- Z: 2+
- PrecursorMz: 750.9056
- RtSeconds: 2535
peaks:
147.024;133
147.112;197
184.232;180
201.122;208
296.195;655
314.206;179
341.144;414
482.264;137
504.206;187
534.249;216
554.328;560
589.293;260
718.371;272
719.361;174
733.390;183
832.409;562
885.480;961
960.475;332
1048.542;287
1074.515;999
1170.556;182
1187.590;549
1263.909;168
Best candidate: LSILNQNALEETR 99%
Modified residues: none | Monoisotopic mass: 1499.7944 Da | Error: +1.5 ppm | Share of listed intensity explained: 52% | Bond coverage: 7 of 12 | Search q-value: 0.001 | Protein match: Nuclear exosome regulator NRDE2 (nrde-2, G5EG51) | Taxon: Caenorhabditis elegans | Precursor neutral mass: 1499.797 Da | Order not shown by the fragments: L1-S2, A8-L9, E10-R13
Fragment ions: 201.12 = b2, 296.20 = b3-H2O, 314.21 = b3, 534.25 = y4, 718.37 = y6, 832.41 = y7, 960.48 = y8, 1074.52 = y9, 1170.56 = y10-NH3, 1187.59 = y10

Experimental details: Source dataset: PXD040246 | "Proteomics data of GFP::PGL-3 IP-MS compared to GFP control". organism=Caenorhabditis elegans. Embryo extracts incubated with GFP-Trap beads, washed, boiled in SDS buffer, SDS-PAGE and in-gel digestion; nanoLC (C18, 73-min gradient) on Orbitrap Exploris 480 with FAIMS Pro (CV -45/-65), DDA, label-free quantification. Cleavage enzyme: trypsin. The instrument was Orbitrap Exploris 480, and the fragmentation method was HCD.